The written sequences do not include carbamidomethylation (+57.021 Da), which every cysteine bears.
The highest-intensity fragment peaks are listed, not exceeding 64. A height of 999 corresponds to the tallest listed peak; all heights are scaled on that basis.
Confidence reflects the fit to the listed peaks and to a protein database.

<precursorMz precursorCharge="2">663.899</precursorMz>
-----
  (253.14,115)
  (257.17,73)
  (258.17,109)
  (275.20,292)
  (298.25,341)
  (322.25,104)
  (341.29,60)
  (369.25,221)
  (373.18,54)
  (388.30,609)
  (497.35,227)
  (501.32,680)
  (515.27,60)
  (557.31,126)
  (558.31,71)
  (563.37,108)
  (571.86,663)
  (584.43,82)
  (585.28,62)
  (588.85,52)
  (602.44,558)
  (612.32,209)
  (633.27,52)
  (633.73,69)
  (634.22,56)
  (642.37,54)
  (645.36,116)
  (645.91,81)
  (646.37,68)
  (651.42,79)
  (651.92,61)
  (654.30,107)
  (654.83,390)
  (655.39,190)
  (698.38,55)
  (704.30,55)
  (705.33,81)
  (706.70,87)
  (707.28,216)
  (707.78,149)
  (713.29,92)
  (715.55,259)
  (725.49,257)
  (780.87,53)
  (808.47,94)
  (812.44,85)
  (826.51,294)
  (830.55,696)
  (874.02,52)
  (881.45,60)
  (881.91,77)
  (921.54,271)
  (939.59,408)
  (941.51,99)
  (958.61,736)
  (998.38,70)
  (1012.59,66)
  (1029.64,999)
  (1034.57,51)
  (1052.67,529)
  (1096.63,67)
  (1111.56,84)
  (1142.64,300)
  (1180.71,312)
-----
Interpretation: ALIAQDLTLIQK
Match probability: 99%
Lower-ranked matches: n/a
Chemical formula: C60H107N15O18 | Calculated monoisotopic mass: 1325.7919 Da | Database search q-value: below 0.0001 | Species: Prymnesium parvum | Measured neutral mass: 1325.783 Da
What each peak is: y2 275.20, y3 388.30, y4 501.32, y5 602.44, y6 715.55, y7 830.55, y8 958.61, y9 1029.64, y9 2+ 515.27, y10 1142.64, y10 2+ 571.86, b3 298.25, b4 369.25, b5 497.35, b6 612.32, b7 725.49, b8 826.51, b9 939.59, b10 1052.67, b11 1180.71, y2-H2O 257.17, y2-NH3 258.17, y5-H2O 584.43, y7-H2O 812.44, y8-NH3 941.51, y9-NH3 1012.59, b8-H2O 808.47, b9-H2O 921.54, b10-H2O 1034.57, a4 341.29, precursor-H2O 2+ 654.83

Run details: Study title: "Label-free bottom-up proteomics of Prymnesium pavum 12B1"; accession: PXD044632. The sample analysed here came from Prymnesium parvum. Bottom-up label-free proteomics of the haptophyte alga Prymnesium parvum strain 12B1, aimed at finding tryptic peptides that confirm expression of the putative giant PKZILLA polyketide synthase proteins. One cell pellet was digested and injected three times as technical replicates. The proteins had been digested by trypsin. The instrument was Orbitrap Fusion, and the fragmentation method was CID. Expect fragment mass errors of up to 0.5 m/z.